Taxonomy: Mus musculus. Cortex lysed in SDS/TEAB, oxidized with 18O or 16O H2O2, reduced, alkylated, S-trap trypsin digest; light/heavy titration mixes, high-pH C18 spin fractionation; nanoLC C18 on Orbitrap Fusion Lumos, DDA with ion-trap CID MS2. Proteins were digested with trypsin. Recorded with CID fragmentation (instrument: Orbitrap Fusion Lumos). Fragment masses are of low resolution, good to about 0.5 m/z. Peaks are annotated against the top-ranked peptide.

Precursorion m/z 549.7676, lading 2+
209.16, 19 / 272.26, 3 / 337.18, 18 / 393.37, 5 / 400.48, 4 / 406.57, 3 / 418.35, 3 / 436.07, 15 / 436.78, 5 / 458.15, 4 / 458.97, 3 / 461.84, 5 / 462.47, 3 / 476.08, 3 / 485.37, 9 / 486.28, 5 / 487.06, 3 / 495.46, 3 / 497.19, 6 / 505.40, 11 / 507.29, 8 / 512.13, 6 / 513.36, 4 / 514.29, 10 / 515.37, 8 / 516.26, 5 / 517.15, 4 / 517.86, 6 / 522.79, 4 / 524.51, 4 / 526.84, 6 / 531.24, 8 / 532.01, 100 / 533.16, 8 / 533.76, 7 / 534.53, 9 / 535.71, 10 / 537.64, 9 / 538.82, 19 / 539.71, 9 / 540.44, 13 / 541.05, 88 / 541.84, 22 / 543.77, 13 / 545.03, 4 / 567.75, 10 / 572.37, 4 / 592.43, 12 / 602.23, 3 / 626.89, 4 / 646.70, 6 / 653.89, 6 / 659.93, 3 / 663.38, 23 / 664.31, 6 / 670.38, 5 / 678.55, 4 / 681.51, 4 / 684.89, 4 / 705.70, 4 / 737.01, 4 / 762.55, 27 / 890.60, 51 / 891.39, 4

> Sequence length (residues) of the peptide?
Its length is 10 residues.

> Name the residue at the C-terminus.
That is arginine (R).

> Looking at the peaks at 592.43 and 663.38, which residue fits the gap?
Here the gap is 70.95, a match for alanine (A) with its residue mass of 71.04.

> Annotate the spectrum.
ion	m/z
y4	505.40
y5	592.43
y6	663.38
y7	762.55
y8	890.60
y9^2	514.29
b2	209.16
b3	337.18
b4	436.07
b5	507.29
b7	681.51
y2-18	272.26
p-18^2	541.05

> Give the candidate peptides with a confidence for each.
AHQVASSQDR
Assignment confidence: 99%
Other possibilities: none close

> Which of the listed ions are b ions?
b2, b3, b4, b5 and b7.

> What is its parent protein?
eEF1A lysine and N-terminal methyltransferase (Mettl13, Q91YR5), residues 183 to 192.